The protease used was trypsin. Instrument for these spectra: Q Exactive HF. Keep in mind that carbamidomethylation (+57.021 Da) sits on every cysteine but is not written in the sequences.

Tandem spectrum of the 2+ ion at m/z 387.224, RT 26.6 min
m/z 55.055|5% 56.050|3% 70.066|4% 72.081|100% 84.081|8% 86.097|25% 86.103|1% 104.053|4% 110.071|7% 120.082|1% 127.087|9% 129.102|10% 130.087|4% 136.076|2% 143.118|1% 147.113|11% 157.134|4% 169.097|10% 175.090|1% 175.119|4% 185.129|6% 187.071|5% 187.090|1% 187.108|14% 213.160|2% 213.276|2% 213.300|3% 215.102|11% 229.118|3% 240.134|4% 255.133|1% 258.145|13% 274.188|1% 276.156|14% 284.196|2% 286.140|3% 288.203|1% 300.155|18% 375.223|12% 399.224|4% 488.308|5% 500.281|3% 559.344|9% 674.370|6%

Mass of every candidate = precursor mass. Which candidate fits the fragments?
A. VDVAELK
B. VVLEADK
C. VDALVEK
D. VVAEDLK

Which one? C, VDALVEK.

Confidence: very high, 99%
Labelled peaks: 147.113 -> y1; 276.156 -> y2; 375.223 -> y3; 488.308 -> y4; 559.344 -> y5; 674.370 -> y6; 215.102 -> b2; 286.140 -> b3; 399.224 -> b4; 129.102 -> y1-H2O; 130.087 -> y1-NH3; 187.108 -> a2; 258.145 -> a3; 157.134 -> internal AL-CO; 185.129 -> internal AL; 187.071 -> internal DA; 213.160 -> internal LV; 229.118 -> internal VE; 284.196 -> internal ALV; 300.155 -> internal DAL; 72.081 -> imm(V); 84.081 -> imm(K-NH3); 86.097 -> imm(L/I)